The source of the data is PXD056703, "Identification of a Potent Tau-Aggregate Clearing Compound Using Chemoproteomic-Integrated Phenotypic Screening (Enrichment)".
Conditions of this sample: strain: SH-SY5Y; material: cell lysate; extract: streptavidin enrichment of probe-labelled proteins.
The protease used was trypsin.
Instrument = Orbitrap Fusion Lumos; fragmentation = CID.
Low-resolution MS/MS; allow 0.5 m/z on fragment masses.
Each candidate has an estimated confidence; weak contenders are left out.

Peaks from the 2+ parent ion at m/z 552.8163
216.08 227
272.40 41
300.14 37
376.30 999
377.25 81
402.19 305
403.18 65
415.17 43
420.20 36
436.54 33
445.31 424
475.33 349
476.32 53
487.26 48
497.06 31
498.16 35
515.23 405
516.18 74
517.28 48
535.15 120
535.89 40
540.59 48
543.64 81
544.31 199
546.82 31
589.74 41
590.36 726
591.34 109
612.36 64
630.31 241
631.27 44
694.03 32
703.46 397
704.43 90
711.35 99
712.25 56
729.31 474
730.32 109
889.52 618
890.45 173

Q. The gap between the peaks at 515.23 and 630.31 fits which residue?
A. A difference of 115.08 is observed; it matches aspartate (D), residue mass 115.03.

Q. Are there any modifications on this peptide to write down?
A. Yep: a TMT 6/10/11-plex tag on K7.

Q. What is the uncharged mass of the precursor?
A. 1103.618 Da, which is the difference m/z − 1.00728 multiplied by 2.

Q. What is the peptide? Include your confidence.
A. SQWLDVK(+229.16) - 99%

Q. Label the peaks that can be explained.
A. b2 216.08 | y1 376.30 | y1 isotope 377.25 | b3 402.19 | b3 isotope 403.18 | y5 2+ 445.31 | y2 475.33 | y2 isotope 476.32 | a4 487.26 | b4-NH3 498.16 | b4 515.23 | b4 isotope 516.18 | p-H2O 2+ 543.64 | y3 590.36 | y3 isotope 591.34 | b5-H2O 612.36 | b5 630.31 | b5 isotope 631.27 | y4 703.46 | y4 isotope 704.43 | b6-H2O 711.35 | b6 729.31 | b6 isotope 730.32 | y5 889.52 | y5 isotope 890.45

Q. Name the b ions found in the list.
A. b2, b3, b4, b5 and b6.

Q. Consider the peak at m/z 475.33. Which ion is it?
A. Identity of m/z 475.33: y2 - the last 2 residues (VK), charge 1+.